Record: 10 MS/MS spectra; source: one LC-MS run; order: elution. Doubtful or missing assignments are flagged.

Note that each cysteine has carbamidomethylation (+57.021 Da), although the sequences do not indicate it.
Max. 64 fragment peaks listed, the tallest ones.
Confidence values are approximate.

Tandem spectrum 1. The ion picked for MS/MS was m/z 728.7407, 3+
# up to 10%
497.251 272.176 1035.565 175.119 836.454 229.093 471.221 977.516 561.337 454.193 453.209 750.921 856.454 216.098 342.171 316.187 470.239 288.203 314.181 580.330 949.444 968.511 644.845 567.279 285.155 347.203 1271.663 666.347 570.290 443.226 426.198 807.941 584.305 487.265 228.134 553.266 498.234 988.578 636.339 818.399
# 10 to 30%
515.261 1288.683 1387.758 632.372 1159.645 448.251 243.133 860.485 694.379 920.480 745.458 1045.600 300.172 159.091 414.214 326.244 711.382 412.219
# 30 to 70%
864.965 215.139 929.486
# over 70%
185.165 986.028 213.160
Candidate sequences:
  IVLEGGNIVENGKN[Deamidated]IAITTAR via the M+1 peak [fairly confident, 90%]
Formula: C94H163N27O32; Monoisotopic mass: 2182.1957 Da; Explained intensity: 77%; Bond coverage: 19 of 20
Fragment assignments:
mz,ion
175.119,y1
185.165,a2
213.160,b2
215.139,int IT
228.134,int NI
229.093,int GGN
243.133,int LE
285.155,int GNI
316.187,int ITT
326.244,b3
347.203,y3
448.251,y4
561.337,y5
580.330,y11(2+)
632.372,y6
636.339,y12-NH3(2+)
644.845,y12(2+)
666.347,b7-NH3
694.379,y13(2+)
745.458,y7
750.921,y14(2+)
807.941,y15(2+)
836.454,y16(2+)
856.454,y17-NH3(2+)
860.485,y8
864.965,y17(2+)
920.480,y18-H2O(2+)
929.486,y18(2+)
977.516,y19-NH3(2+)
986.028,y19(2+)
988.578,y9
1035.565,y20(2+)
1045.600,y10
1159.645,y11
1271.663,y12-NH3
1288.683,y12
1387.758,y13

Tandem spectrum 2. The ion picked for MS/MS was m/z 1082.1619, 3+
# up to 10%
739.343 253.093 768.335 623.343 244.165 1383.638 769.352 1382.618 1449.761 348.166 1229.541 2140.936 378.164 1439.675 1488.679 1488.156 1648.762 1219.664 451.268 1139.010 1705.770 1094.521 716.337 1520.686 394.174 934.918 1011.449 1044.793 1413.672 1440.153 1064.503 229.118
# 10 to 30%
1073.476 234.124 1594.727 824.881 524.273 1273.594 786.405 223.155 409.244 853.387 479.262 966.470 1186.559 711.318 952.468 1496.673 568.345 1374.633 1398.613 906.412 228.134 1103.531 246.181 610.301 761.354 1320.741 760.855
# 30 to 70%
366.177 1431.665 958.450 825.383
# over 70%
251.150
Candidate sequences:
  LHDIMENIHGTCVQYGTSP[Oxidation]DGDYVDYVK via the M+2 peak [fairly confident, 90%]
Formula: C140H208N36O49S2; Monoisotopic mass: 3241.4332 Da; Explained intensity: 61%; Bond coverage: 20 of 27
Fragment assignments:
mz,ion
223.155,a2
228.134,int NI
229.118,int DI
246.181,y2
251.150,b2
253.093,int HD
348.166,b3-H2O
366.177,b3
378.164,int DYV
409.244,y3
451.268,a4
479.262,b4
524.273,y4
610.301,b5
623.343,y5
711.318,b12(2+)
739.343,b6
760.855,b13(2+)
761.354,b13(2+)+i
786.405,y6
824.881,b14(2+)
825.383,b14(2+)+i
853.387,b7
906.412,b15(2+)
934.918,b16(2+)
958.450,y8
966.470,b8
1073.476,y9
1103.531,b9
1520.686,b13
1648.762,b14

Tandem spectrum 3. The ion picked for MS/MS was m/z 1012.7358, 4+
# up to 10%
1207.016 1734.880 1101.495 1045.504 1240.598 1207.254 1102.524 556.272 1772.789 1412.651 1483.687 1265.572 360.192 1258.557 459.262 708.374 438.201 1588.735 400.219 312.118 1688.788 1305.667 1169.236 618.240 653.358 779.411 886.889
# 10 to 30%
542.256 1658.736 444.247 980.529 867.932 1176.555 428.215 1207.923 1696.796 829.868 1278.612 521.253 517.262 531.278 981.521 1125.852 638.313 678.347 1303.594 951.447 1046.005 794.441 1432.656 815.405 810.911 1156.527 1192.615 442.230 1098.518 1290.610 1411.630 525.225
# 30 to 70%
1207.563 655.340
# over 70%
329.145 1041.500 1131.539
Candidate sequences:
  NVDVNIPVYVLHRDPDLWENPEEFDPEHFSPEAK via the M+1 peak [confident, 98%]
Formula: C184H264N46O58; Monoisotopic mass: 4045.9123 Da; Explained intensity: 63%; Bond coverage: 16 of 33; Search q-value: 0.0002
Fragment assignments:
mz,ion
312.118,b3-NH3
329.145,b3
360.192,int PVY
400.219,a4
428.215,b4
442.230,int DVNI
444.247,y4
459.262,int PVYV
521.253,y9(2+)
525.225,b5-NH3
531.278,y5
542.256,b5
618.240,int PEEFD
638.313,b6-NH3
655.340,b6
678.347,y6
815.405,y7
829.868,y14(2+)
886.889,y15(2+)
980.529,b17(2+)
1041.500,y9
1131.539,y28(3+)
1156.527,y10
1169.236,y29(3+)
1207.254,y30(3+)
1278.612,y32(3+)
1303.594,y11
1432.656,y12
1658.736,y14
1696.796,y28(2+)
1772.789,y15

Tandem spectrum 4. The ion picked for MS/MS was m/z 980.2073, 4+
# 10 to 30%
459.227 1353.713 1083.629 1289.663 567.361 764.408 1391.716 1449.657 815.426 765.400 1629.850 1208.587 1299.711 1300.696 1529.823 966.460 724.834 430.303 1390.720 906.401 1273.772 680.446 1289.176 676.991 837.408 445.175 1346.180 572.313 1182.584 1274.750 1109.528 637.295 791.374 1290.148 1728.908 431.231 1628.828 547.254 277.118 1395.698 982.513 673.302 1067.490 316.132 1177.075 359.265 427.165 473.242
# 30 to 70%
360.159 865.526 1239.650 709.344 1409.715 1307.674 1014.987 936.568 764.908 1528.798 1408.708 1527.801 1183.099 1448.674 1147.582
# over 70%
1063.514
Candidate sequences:
  FEPYTGQMIDGPNNGPAPPPWSIPAQHSGMFTDMVK via the M+3 peak [tentative, 45%]
  FEPYTGQMIDGPNN[Deamidated]GPAPPPWSIPAQHSGMFTDMVK via the M+2 peak [doubtful, 10%]
The extra dalton could be deamidation or an isotope peak.
Fragment assignments for the first candidate:
mz,ion
277.118,b2
676.991,y18(3+)
709.344,y19(3+)
724.834,y13(2+)
966.460,y17(2+)
1014.987,y18(2+)
1063.514,y19(2+)
1067.490,b9
1448.674,y13

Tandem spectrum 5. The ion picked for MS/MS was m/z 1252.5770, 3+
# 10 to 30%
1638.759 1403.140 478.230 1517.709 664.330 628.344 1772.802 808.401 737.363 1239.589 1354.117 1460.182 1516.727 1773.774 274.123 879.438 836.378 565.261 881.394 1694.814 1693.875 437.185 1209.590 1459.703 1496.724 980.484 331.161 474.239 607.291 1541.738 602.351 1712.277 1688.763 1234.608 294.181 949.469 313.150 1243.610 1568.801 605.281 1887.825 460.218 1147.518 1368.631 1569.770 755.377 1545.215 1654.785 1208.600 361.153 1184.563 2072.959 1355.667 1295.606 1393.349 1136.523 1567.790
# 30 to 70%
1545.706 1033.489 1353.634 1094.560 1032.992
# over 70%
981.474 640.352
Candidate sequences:
  SDKFSVGDIVECFGFPWQ[Deamidated]HYCVLPEDHQSLR via the M+2 peak [fairly confident, 90%]
Formula: C169H241N43O51S2; Monoisotopic mass: 3752.7028 Da; Explained intensity: 46%; Bond coverage: 13 of 30
Fragment assignments:
mz,ion
313.150,b3-H2O
331.161,b3
460.218,b4-H2O
478.230,b4
565.261,b5
640.352,y5
664.330,b6
737.363,y6-H2O
755.377,y6
836.378,b8
949.469,b9
981.474,y8
1033.489,y16(2+)
1094.560,y9
1184.563,y29(3+)
1403.140,y22(2+)
1516.727,y12
1545.706,y25(2+)
1638.759,y27(2+)
1688.763,b15
1712.277,y28(2+)

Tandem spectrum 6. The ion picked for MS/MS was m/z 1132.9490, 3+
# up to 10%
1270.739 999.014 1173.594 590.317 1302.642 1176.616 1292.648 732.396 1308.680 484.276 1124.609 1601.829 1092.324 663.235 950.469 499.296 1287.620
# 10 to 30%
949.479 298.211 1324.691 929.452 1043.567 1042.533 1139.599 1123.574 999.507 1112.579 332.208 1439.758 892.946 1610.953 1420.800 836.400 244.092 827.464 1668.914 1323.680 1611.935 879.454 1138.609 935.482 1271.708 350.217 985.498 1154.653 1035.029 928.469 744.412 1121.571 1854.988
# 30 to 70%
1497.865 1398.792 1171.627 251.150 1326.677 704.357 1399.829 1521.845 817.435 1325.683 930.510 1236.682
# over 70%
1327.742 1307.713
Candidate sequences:
  HLVNSSGSFLENKEELIVAGVQILLNESNLK via the M+2 peak [confident, 99%]
Formula: C150H248N40O49; Monoisotopic mass: 3393.8144 Da; Explained intensity: 45%; Bond coverage: 16 of 30; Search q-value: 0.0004
Fragment assignments:
mz,ion
244.092,int EN
251.150,b2
332.208,b3-H2O
350.217,b3
590.317,y5
704.357,y6
817.435,y7
836.400,b15(2+)
892.946,b16(2+)
929.452,b9
930.510,y8
949.479,b17(2+)
999.014,b18(2+)
1042.533,b10
1112.579,b21(2+)
1154.653,y10-NH3
1176.616,b22(2+)
1270.739,y11
1327.742,y12
1398.792,y13
1497.865,y14
1610.953,y15

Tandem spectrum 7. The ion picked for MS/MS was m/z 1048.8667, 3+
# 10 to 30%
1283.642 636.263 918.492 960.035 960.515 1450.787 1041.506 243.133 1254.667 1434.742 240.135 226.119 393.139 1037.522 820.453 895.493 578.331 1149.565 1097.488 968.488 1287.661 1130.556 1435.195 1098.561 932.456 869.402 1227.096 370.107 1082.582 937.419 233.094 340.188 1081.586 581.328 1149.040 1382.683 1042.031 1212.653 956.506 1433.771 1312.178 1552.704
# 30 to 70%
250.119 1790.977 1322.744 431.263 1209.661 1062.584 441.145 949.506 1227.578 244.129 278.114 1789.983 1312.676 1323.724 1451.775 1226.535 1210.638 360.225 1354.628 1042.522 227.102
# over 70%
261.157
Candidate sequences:
  NYDKDGSGFLEKPELQLFLEELFAVNK via the M+1 peak [fairly confident, 95%]
Formula: C145H219N33O45; Monoisotopic mass: 3142.5863 Da; Explained intensity: 65%; Bond coverage: 18 of 26; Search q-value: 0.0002
Fragment assignments:
mz,ion
227.102,int PE
243.133,int LE
244.129,y2-NH3
250.119,a2
261.157,y2
278.114,b2
340.188,int PEL
360.225,y3
393.139,b3
431.263,y4
578.331,y5
581.328,int PELQL
636.263,b5
820.453,y7
895.493,y15(2+)
932.456,y8-NH3
949.506,y8
1041.506,b18(2+)
1042.522,p-H2O(3+)
1062.584,y9
1097.488,b10
1209.661,y10
1226.535,b11
1227.096,b21(2+)
1254.667,y22(2+)
1283.642,b22(2+)
1312.178,y23(2+)
1312.676,y23(2+)+i
1322.744,y11
1354.628,b12
1433.771,y25(2+)
1450.787,y12
1789.983,y15
1790.977,y15+i

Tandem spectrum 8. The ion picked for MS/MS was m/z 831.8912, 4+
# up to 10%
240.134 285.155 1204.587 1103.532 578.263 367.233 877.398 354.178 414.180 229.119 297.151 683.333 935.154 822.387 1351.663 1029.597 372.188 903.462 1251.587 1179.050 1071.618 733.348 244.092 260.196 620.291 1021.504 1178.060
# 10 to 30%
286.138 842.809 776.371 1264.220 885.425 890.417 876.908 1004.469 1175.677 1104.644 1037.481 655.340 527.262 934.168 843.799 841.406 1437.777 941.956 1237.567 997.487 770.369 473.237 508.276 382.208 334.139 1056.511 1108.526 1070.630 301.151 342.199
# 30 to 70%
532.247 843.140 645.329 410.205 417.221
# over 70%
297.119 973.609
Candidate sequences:
  ATSNVFAMFDQTQIQEFKEAFNMIDQNR via the M+1 peak [confident, 99%]
Formula: C145H219N39O47S2; Monoisotopic mass: 3322.5387 Da; Explained intensity: 33%; Bond coverage: 15 of 27; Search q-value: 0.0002
Fragment assignments:
mz,ion
301.151,int SNV
417.221,y3
473.237,b5
532.247,y4
645.329,y5
683.333,y11(2+)
776.371,y6
822.387,b8
876.908,y14-NH3(2+)
885.425,y14(2+)
890.417,y7
941.956,y15(2+)
997.487,y16-NH3(2+)
1037.481,y8
1056.511,y17(2+)
1108.526,y9
1178.060,y19(2+)
1237.567,y10
1251.587,y20(2+)

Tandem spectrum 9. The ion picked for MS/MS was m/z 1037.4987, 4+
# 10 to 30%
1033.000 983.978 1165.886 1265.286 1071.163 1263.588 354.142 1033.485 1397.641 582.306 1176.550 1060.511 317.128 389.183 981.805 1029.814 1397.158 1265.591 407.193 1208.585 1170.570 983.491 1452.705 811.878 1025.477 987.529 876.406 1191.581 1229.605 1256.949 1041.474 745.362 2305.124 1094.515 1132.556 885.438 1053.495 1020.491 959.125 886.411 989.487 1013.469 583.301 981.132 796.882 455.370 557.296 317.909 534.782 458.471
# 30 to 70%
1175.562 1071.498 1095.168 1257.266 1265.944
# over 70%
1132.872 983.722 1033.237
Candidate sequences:
  TDHGIDLFWVAVHEFGHSLGLDHSSNVDAIMYPFYR via the M+1 peak [tentative, 60%]
Fragment assignments:
mz,ion
354.142,b3
582.306,y4
745.362,y5
876.406,y6
983.978,y17-H2O(2+)
989.487,y7
1033.000,p-NH3(4+)
1060.511,y8
1175.562,y9
1263.588,y22(2+)

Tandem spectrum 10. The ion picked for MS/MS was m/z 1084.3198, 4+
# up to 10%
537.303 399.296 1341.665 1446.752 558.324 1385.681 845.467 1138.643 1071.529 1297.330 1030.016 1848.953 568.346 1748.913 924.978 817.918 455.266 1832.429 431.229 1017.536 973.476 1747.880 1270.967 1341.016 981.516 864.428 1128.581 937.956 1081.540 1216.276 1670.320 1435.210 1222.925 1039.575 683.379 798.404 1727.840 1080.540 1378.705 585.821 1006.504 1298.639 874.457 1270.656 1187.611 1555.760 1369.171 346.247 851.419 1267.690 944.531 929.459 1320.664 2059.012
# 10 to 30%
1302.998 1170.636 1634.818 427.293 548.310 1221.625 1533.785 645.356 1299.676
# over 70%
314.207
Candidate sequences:
  SILIPFPIIDDKLVEDTEDFALTLTSFEPEVTVSPDKAK via the M+1 peak [confident, 99%]
Formula: C199H314N42O65; Monoisotopic mass: 4332.2556 Da; Explained intensity: 70%; Bond coverage: 20 of 38; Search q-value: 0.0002
Fragment assignments:
mz,ion
314.207,b3
346.247,y3
399.296,a4
427.293,b4
455.266,int IPFP
537.303,y10(2+)
558.324,y5
568.346,int PFPII
585.821,y11(2+)
645.356,y6
683.379,int PFPIID
817.918,y15(2+)
845.467,y8
874.457,y16(2+)
924.978,y17(2+)
944.531,y9
981.516,y18(2+)
1170.636,y11
1221.625,y33(3+)
1270.656,y34(3+)
1299.676,y12
1302.998,y35(3+)
1320.664,y24(2+)
1446.752,y13
1533.785,y14
1634.818,y15
1670.320,y30(2+)
1747.880,y16
1848.953,y17

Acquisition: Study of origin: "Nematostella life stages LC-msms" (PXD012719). The origin of the sample is Nematostella vectensis. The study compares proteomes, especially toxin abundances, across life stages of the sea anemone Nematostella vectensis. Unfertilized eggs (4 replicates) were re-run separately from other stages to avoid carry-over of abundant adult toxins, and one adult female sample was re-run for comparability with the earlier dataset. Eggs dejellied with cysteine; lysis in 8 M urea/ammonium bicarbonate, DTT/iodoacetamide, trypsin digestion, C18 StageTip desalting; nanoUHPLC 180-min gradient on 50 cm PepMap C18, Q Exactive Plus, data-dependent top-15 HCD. Enzyme used for proteolysis: trypsin. Acquired with HCD fragmentation.